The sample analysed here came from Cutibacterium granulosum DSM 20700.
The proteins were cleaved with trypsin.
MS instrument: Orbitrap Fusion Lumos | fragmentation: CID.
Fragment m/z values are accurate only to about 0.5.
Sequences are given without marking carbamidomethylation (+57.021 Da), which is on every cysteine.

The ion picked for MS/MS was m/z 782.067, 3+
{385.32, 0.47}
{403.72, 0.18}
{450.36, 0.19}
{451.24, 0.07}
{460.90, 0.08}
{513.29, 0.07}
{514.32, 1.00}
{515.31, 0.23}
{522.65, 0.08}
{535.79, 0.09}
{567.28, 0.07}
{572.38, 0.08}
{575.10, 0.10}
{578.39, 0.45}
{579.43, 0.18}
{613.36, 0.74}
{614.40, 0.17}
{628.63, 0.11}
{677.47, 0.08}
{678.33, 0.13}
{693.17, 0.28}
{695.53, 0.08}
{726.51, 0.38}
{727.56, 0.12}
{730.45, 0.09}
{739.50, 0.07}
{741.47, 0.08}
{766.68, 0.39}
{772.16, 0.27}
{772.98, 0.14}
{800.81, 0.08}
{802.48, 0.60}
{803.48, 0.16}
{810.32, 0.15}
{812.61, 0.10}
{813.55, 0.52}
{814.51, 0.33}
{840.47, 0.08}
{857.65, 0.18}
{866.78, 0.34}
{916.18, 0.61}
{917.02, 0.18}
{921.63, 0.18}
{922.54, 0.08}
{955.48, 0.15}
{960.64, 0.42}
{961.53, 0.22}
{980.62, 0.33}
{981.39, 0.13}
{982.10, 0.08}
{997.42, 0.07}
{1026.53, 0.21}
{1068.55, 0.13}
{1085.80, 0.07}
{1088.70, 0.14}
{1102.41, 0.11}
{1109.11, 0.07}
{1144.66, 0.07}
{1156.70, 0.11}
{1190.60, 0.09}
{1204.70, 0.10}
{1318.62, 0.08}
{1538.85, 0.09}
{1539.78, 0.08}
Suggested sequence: SHHNVGGLPEDLQFSLVEPLR
Est. probability: 90%
Chemical formula: C104H162N30O32; Monoisotopic mass: 2343.1971 Da; Bonds covered: 11 of 20; Taxon: Cutibacterium granulosum; Precursor neutral mass: 2343.179 Da
Peak annotations: y4+ 514.32; y5+ 613.36; b17++ 916.18; b8+ 802.48; y7+ 813.55; y3+ 385.32; b16+++ 578.39; y8+ 960.64; b14++ 766.68; y6+ 726.51; b16++ 866.78; y7+ isotope 814.51; b18++ 980.62; b13++ 693.17; y13++ 772.16; y4+ isotope 515.31; y8+ isotope 961.53; b9++ 450.36; y5+ isotope 614.40; b8+ isotope 803.48; b15++ 810.32; y9+ 1088.70; y6+ isotope 727.56; b11++ 572.38; b15-H2O++ 800.81; b20++ 1085.80